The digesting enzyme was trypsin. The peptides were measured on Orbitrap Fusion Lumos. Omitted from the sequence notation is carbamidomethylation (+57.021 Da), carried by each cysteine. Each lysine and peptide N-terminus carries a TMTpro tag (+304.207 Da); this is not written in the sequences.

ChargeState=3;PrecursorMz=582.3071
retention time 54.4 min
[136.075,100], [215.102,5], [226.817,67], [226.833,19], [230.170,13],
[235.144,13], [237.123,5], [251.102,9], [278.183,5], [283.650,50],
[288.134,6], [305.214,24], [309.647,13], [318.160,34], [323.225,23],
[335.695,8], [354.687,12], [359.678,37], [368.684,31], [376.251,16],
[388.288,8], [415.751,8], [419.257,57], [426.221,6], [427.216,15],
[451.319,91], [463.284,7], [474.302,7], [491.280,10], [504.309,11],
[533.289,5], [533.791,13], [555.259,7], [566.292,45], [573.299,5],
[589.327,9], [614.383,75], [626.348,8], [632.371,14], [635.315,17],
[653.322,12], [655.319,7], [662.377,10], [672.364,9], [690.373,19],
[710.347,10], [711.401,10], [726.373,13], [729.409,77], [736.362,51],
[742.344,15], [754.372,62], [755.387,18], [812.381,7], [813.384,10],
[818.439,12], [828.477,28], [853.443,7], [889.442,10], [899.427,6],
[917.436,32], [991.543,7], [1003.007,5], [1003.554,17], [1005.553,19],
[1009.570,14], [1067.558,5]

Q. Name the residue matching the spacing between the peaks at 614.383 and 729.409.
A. Observed difference: 115.026. Matching residue: aspartate (D). Residue mass: 115.027.

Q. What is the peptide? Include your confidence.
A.
1) NM(ox)STYVDYK [almost certain]

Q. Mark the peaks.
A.
- immonium Y, 136.075
- internal VD, 215.102
- whole tag, 305.214
- b1, 419.257
- y1, 451.319
- b2, 566.292
- b3-CH4SO, 589.327
- y2, 614.383
- b3-H2O, 635.315
- b3, 653.322
- y8-NH3++, 655.319
- b4-CH4SO, 690.373
- y3-H2O, 711.401
- a4, 726.373
- y3, 729.409
- b4-H2O, 736.362
- b4, 754.372
- y4, 828.477
- b5-CH4SO, 853.443
- a5, 889.442
- b5-H2O, 899.427
- b5, 917.436
- y5, 991.543

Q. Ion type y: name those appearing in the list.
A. y1, y2, y3, y4 and y5.

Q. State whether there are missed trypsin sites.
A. Missed cleavages: none.